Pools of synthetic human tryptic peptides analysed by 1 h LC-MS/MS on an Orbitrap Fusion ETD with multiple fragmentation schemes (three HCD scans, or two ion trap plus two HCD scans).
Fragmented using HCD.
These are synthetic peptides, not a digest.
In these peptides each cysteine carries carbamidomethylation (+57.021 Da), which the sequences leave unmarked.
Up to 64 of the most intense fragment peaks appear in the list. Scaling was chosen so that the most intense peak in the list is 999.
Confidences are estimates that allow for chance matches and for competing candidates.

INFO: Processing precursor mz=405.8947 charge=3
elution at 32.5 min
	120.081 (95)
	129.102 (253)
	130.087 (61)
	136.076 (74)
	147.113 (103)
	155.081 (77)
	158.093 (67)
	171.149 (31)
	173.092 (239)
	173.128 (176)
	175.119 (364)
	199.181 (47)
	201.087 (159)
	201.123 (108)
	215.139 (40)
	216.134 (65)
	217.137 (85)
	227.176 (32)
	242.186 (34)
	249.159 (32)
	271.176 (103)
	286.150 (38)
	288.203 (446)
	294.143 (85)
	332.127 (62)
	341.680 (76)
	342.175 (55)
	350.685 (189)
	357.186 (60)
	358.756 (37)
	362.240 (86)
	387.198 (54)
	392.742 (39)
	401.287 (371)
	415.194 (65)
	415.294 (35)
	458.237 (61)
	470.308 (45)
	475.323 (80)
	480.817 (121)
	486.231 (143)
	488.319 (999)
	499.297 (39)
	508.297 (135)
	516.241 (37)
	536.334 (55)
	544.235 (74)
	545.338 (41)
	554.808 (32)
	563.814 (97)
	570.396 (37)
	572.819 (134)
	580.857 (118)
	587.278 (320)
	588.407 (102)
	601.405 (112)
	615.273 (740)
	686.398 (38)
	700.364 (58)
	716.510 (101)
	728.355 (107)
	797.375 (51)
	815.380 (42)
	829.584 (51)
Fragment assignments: [(175.12, "y1 +R"), (288.20, "y2 +L"), (401.29, "y3 +L"), (488.32, "y4 +S"), (601.41, "y5 +L"), (508.30, "y8^2 +REE"), (572.82, "y9^2 +E"), (201.09, "b2 +AE"), (357.19, "b3 +R"), (486.23, "b4 +E"), (615.27, "b5 +E"), (728.36, "b6 +L"), (158.09, "y1-NH3"), (271.18, "y2-NH3"), (470.31, "y4-H2O"), (499.30, "y8-H2O^2"), (563.81, "y9-H2O^2"), (797.38, "b7-H2O"), (173.09, "a2"), (458.24, "a4"), (587.28, "a5"), (700.36, "a6"), (173.13, "internal-LS-CO"), (199.18, "internal-LL-CO"), (201.12, "internal-LS"), (227.18, "internal-LL"), (286.15, "internal-ER"), (415.19, "internal-ERE"), (544.24, "internal-EREE")]
Best hit: AEREELSLLR (0.99)
Modified residues: none
Error: +0.3 ppm
Intensity explained: 68%
Measured neutral mass: 1214.662 Da